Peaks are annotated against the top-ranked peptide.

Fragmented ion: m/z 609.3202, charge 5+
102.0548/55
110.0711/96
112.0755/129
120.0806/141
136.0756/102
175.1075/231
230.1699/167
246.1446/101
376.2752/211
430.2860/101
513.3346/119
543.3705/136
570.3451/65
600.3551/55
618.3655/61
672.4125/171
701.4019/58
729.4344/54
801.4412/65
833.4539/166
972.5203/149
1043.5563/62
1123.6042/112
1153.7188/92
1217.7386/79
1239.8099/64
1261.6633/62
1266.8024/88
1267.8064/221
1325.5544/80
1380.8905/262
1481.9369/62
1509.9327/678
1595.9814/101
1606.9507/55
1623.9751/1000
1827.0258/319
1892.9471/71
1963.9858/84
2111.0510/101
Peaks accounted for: 376.2752 -> y1+ +K(tmt), 513.3346 -> y2+ +H, 801.4412 -> y5+ +SSN, 1892.9471 -> y14+, 1963.9858 -> y15+ +A, 2111.0510 -> y16+ +F, 430.2860 -> b2+ +(tmt)-SL, 618.3655 -> b4+ +ST, 833.4539 -> b6+ +TN, 600.3551 -> b4-H2O+, 701.4019 -> b5-H2O+, 110.0711 -> H immonium, 120.0806 -> F immonium, 136.0756 -> Y immonium, 230.1699 -> tag ion
Suggested sequence: (tmt)-SLSTTNVFAC(cam)SDRPTVIYSSNHK(tmt) (fairly confident, 90%)
Modified residues: a TMT 6/10/11-plex tag on the N-terminus, carbamidomethylation on C10 and a TMT 6/10/11-plex tag on K23
Chemical formula: C126[13C]8H214N34[15N]2O42S
Error: +0.0 ppm
Matched intensity: 27%
Bonds covered: 9 of 22
Taxon: Homo sapiens
Precursor neutral mass: 3041.565 Da
Residues the ladder does not order: S1-L2, S3-T4, T5-N6, C10-Y18, S19-N21

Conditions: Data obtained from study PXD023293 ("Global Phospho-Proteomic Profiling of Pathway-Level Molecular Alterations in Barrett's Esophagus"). Sample organism: Homo sapiens. The sample: material: esophageal biopsy; multiplexed: Barrett's esophagus, paired adjacent normal and non-Barrett's control biopsies. Proteins were cut into peptides with trypsin. The instrument used was Q Exactive HF-X. The peak lists were processed by MaxQuant, which moves fragments of known charge to their 1+ m/z.